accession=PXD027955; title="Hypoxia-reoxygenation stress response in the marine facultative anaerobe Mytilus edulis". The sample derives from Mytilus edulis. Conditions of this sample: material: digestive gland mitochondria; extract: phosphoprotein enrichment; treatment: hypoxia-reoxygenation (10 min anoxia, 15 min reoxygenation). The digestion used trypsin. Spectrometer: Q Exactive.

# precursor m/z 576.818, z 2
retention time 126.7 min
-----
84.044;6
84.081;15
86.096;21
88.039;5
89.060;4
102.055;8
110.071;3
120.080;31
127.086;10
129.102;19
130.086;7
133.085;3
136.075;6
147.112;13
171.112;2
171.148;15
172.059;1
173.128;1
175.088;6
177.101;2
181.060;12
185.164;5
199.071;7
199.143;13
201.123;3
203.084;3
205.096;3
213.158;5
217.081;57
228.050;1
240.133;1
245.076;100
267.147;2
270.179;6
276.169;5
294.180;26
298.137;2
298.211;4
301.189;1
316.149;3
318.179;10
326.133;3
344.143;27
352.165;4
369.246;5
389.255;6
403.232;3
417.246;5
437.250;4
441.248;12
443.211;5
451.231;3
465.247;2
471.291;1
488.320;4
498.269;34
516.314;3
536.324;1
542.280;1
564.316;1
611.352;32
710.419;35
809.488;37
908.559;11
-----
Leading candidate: DEVVVIGFFK (0.99)
Molecular formula: C56H85N11O15
Bonds covered: 8 of 9
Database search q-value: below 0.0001
Measured neutral mass: 1151.621 Da
Residues the ladder does not order: D1-E2
Assigned peaks:
84.044,Imm-E-H2O
84.081,Imm-K-NH3
86.096,Imm-L/I
88.039,a1
102.055,Imm-E
120.080,Imm-F
129.102,y1-H2O
130.086,y1-NH3
147.112,y1
171.112,int(IG)
171.148,int(VV-CO)
177.101,int(GF-CO)
185.164,int(VI-CO)
199.143,int(VV)
205.096,int(GF)
213.158,int(VI)
217.081,a2
245.076,b2
270.179,int(VIG)
276.169,y2-H2O
294.180,y2
298.211,int(VVV)
316.149,a3
318.179,int(IGF)
326.133,b3-H2O
344.143,b3
352.165,int(GFF)
369.246,int(VVIG)
417.246,int(VIGF)
441.248,y3
443.211,b4
465.247,int(IGFF)
498.269,y4
542.280,b5
611.352,y5
710.419,y6
809.488,y7
908.559,y8